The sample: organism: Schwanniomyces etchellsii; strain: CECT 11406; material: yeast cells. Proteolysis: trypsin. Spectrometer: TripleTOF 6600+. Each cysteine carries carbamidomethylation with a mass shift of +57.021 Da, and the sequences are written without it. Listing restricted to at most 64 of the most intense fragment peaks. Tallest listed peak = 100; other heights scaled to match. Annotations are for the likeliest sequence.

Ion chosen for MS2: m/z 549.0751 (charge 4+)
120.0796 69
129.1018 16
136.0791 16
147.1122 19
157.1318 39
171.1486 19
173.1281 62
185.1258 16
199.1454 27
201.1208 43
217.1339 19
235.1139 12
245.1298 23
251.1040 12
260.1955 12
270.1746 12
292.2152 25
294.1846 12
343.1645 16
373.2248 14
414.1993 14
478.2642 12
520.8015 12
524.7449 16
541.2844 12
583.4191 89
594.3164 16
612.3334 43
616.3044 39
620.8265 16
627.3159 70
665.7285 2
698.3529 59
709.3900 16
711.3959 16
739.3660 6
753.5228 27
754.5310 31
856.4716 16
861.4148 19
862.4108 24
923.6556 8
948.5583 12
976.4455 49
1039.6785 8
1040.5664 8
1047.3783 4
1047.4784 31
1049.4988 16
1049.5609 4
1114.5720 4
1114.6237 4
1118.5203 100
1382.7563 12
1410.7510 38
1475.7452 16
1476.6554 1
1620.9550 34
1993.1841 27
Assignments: {"y1": 147.1122, "y2": 260.1955, "y5": 583.4191, "y5 2+": 292.2152, "y7": 753.5228, "y15": 1620.9550, "y17 2+": 948.5583, "y18": 1993.1841, "y19 4+": 520.8015, "b2": 201.1208, "b7": 856.4716, "y1-H2O": 129.1018, "b11-NH3 2+": 627.3159, "a2": 173.1281, "PFK internal": 373.2248, "immonium F": 120.0796}
Sequences that fit: {"LSPFKPWNGKDAVGLPILIK": "90%"}
PTMs: none | Elemental formula: C106H169N25O25 | Precursor mass error: -0.4 ppm | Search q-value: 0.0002 | Stretches of unproven order: F4-K5, P6-W7, N8-V13, G14-L15, P16-L18